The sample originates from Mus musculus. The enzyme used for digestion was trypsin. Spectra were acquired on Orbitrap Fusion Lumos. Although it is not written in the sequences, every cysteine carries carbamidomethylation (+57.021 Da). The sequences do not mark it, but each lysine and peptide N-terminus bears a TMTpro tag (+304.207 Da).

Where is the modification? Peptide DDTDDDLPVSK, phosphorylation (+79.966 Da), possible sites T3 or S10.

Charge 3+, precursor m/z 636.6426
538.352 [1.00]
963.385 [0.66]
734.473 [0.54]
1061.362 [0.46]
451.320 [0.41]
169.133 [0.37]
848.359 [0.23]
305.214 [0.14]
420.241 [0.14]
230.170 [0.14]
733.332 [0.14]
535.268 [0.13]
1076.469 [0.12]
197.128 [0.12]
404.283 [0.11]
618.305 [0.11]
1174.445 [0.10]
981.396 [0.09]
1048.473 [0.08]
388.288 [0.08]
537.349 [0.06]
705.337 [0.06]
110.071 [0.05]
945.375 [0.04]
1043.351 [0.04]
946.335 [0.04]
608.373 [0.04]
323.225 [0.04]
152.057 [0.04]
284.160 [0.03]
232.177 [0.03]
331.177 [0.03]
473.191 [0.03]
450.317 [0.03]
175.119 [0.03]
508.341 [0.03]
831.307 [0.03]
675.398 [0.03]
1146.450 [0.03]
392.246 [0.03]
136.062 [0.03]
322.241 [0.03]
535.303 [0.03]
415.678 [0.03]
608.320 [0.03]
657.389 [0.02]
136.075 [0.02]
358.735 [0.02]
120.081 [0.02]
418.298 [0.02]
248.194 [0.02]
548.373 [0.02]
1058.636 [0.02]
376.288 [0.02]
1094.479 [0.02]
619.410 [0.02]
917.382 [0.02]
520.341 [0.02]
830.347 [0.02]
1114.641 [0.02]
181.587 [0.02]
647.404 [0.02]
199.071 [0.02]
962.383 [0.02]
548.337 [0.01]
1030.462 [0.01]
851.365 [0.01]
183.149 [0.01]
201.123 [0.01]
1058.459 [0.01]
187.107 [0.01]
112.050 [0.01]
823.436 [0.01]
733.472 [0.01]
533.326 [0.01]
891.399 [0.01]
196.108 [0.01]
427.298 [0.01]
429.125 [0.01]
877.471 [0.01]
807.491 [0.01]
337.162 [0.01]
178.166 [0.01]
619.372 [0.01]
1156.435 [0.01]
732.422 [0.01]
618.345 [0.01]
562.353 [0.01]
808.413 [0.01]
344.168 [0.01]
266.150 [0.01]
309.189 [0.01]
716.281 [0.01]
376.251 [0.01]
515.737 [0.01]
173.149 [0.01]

The residue carrying it is T3: DDT(ph)DDDLPVSK. Fits T3, not S10: y2 at 538.352, y4 at 734.473 and b6 at 1061.362.

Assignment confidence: 99%
Ions assigned:
- y1, 451.320
- y2, 538.352
- y4, 734.473
- b1, 420.241
- b2, 535.268
- b3, 716.281
- b4, 831.307
- b5, 946.335
- b6, 1061.362
- b7, 1174.445
- y2-18, 520.341
- y3-18, 619.410
- y4-18^2+, 358.735
- b3-98, 618.305
- b4-98, 733.332
- b5-98, 848.359
- b6-98, 963.385
- b6-18, 1043.351
- b7-98, 1076.469
- b7-18, 1156.435
- a1, 392.246
- a7, 1146.450
- int. PV-28, 169.133
- int. VS, 187.107
- int. PV, 197.128
- int. PVS-18, 266.150
- int. PVS, 284.160
- tag ion, 305.214